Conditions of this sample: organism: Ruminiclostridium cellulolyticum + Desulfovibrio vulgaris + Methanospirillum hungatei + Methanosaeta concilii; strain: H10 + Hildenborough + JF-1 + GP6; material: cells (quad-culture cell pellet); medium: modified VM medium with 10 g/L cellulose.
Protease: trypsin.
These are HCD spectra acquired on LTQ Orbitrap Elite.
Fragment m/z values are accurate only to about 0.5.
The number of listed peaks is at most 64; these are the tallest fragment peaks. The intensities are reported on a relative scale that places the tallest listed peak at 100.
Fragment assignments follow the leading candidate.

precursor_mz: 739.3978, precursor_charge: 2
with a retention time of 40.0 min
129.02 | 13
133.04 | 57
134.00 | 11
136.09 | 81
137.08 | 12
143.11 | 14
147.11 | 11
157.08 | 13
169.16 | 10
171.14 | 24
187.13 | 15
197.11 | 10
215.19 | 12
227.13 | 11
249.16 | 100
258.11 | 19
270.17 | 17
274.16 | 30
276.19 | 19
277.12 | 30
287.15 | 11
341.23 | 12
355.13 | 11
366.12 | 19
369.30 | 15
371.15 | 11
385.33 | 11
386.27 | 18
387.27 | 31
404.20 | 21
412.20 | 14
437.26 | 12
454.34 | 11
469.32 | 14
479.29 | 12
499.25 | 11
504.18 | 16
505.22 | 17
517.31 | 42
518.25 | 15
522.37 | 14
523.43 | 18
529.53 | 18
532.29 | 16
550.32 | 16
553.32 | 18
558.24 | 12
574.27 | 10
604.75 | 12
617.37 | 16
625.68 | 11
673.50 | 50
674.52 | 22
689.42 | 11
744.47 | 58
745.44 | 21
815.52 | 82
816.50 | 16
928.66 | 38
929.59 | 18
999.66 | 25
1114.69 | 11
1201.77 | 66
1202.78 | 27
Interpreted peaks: 147.11 [y(1)] | 276.19 [y(2)] | 404.20 [y(3)] | 517.31 [y(4)] | 673.50 [y(6)] | 744.47 [y(7)] | 815.52 [y(8)] | 928.66 [y(9)] | 999.66 [y(10)] | 1114.69 [y(11)] | 1201.77 [y(12)] | 277.12 [b(2)] | 479.29 [b(4)] | 550.32 [b(5)] | 258.11 [y(2)-H2O] | 386.27 [y(3)-H2O] | 387.27 [y(3)-NH3] | 499.25 [y(4)-H2O] | 532.29 [b(5)-H2O] | 249.16 [a(2)] | 522.37 [a(5)] | 136.09 [Y immonium] | 518.25 [y(4) iso1] | 674.52 [y(6) iso1] | 745.44 [y(7) iso1] | 816.50 [y(8) iso1] | 929.59 [y(9) iso1]
Call: LYSDALAAGVLQEK
Certainty: 99%
Other possibilities: nothing close
Modifications: none; Molecular formula: C66H108N16O22; Calculated mass: 1476.7824 Da; Bond coverage: 11 of 13; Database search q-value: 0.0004; Source protein: Coenzyme F420 hydrogenase subunit beta (frhB, F4BY44); Location: 240-253; Species: Methanothrix soehngenii; Precursor neutral mass: 1476.781 Da; Stretches of unproven order: L1-Y2, G9-V10